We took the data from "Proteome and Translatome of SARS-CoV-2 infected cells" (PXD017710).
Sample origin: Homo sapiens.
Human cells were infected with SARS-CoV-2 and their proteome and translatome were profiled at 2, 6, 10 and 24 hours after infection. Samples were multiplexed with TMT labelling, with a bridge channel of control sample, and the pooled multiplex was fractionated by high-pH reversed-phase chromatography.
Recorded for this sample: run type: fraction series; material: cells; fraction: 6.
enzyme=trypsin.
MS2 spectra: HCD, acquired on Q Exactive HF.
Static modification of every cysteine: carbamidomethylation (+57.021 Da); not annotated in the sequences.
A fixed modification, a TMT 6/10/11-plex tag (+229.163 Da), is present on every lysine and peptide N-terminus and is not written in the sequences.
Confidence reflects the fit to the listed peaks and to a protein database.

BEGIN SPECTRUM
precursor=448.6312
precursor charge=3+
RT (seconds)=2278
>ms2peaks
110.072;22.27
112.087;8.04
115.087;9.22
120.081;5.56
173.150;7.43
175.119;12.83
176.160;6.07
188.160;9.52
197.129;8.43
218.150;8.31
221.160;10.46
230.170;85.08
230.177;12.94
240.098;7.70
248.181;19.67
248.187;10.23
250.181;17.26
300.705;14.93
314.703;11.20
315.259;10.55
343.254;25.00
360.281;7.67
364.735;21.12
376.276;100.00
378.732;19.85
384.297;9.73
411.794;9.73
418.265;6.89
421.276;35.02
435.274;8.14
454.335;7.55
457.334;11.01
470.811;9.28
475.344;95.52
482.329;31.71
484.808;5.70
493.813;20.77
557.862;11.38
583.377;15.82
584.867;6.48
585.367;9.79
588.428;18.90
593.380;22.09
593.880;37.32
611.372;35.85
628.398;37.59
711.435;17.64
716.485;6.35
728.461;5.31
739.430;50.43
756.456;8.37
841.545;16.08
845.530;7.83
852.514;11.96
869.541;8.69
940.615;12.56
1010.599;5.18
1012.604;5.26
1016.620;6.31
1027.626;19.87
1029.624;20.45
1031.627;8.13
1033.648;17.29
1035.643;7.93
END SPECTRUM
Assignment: LREQIVK (leaning); or LREQLVK (doubtful)
The I/L forms fit the peaks equally well.
Annotation (top candidate):
immonium R-NH3	112.09
intact tag	230.17
b2++	250.18
b3++	314.70
a1	315.26
b1	343.25
y1	376.28
b4++	378.73
b5++	435.27
y2-H2O	457.33
y2	475.34
b2-NH3	482.33
b6++	484.81
y3	588.43
b3-NH3	611.37
b3	628.40
y4	716.49
a4	728.46
b4-NH3	739.43
b4	756.46
a5	841.55
y5	845.53
b5-NH3	852.51
b5	869.54